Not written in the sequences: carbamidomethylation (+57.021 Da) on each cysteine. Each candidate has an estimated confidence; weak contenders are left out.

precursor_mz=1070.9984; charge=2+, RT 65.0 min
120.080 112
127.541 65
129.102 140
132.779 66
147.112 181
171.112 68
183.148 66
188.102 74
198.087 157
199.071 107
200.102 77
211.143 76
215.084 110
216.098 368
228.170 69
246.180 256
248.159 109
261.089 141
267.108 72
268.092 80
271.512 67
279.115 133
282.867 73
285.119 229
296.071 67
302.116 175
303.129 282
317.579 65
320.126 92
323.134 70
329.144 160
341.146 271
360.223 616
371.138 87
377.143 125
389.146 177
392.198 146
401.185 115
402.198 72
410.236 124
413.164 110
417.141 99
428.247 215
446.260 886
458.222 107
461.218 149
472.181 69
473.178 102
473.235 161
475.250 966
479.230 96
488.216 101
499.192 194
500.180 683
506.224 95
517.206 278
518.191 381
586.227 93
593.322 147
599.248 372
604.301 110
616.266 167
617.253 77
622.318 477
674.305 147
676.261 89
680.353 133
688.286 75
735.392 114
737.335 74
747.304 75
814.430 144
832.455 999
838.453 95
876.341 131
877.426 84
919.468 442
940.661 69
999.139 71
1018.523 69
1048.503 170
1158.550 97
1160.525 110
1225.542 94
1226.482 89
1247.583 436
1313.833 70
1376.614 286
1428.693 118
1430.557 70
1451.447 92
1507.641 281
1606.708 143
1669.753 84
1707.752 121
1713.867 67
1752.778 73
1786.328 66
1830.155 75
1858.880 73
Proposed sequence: QSSMTVMEAQESPLFN(deam)NVK (confidence 0.95)
Mods: deamidation on N16 | Monoisotopic mass: 2139.9817 Da | Error: +0.3 ppm | Share of listed intensity explained: 39% | Protein match: Vacuolar protein-sorting-associated protein 25 (VPS25, Q9BRG1) | Protein positions: 46-64 | Neutral mass: 2139.982 Da | Order taken from the database: Q1-S2, M4-S12, P13-L14
Interpreted peaks: y7+ (832.46); y4+ (475.25); y3+ (360.22); y5+ (622.32); b5-NH3+ (518.19); b2+ (216.10); b3+ (303.13); b5-H2O+ (517.21); y2+ (246.18); b3-H2O+ (285.12); y1+ (147.11); SMT-H2O internal (302.12); PLFN(deam) internal (473.24); EAQ internal (329.14); b2-H2O+ (198.09); y1-H2O+ (129.10); FN(deam)N internal (377.14); imm(F) (120.08); y4-NH3+ (458.22); b2-NH3+ (199.07); b4-NH3+ (417.14); SMT internal (320.13); b6-NH3+ (617.25); a2+ (188.10); y2-H2O+ (228.17)

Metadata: The sample comes from Homo sapiens. Experimental condition: clinical group: histologically normal; time: adult; material: CD8+ T cells; extract: basic reversed-phase peptide fractionation; method: basic reversed-phase fractionation, LTQ Orbitrap Elite; fraction: 07. Digestion enzyme: trypsin. For these spectra the fragmentation method was HCD.